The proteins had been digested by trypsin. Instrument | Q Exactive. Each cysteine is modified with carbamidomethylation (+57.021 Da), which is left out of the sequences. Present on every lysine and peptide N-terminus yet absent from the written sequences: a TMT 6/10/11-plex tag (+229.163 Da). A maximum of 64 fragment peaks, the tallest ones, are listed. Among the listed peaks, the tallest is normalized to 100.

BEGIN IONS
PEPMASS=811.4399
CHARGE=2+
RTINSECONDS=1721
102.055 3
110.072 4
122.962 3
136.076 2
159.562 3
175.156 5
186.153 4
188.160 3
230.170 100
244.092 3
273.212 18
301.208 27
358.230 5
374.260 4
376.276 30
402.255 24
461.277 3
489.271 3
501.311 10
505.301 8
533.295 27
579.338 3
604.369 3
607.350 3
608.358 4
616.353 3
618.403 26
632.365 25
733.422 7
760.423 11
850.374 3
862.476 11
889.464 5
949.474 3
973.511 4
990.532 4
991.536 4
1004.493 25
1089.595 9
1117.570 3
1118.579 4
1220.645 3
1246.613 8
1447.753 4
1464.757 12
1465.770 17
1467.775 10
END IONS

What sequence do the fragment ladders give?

The neutral mass is 1620.865 Da for the 2+ precursor at m/z 811.4399.

y ions, from the C-terminus, starting at water plus a proton (19.018):
y1 376.276: +357.258 = K(+229.16)
y3 618.403: +242.127 = possibly E + L/I (order not shown)
y4 733.422: +115.019 = D
y5 862.476: +129.054 = E
y6 990.532: +128.056 = Q
y7 1089.595: +99.063 = V
y8 1220.645: +131.050 = M
From the final y ion to the whole peptide (MH+): 401.23 = possibly D + G, after taking off the terminal +229.16 (order not shown)

b ladder, starting at 1.007 for a proton, read from the N-terminus:
b1 301.208: +300.201 = A with the terminal +229.16
b2 402.255: +101.047 = T
b3 533.295: +131.040 = M
b4 632.365: +99.070 = V
b5 760.423: +128.058 = Q
b6 889.464: +129.041 = E
b7 1004.493: +115.029 = D
b8 1117.570: +113.077 = L/I
b9 1246.613: +129.043 = E
From the last b ion to the whole peptide (MH+, less water): 357.25 = K(+229.16)

The peptide assignment is ATMVQEDLEK, for which the calculated mass is 1620.880 Da. The masses do not tell L from I, so that choice is not read from the ladders.

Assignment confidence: firm
Annotation: y1 (376.276) | y3 (618.403) | y4 (733.422) | y5 (862.476) | y6 (990.532) | y7 (1089.595) | y8 (1220.645) | b1 (301.208) | b2 (402.255) | b3 (533.295) | b4 (632.365) | b5 (760.423) | b6 (889.464) | b7 (1004.493) | b8 (1117.570) | b9 (1246.613) | y6-NH3 (973.511) | a1 (273.212) | a2 (374.260) | a3 (505.301) | a4 (604.369) | immonium E (102.055) | whole tag (230.170) | y6 isotope (991.536) | b8 isotope (1118.579)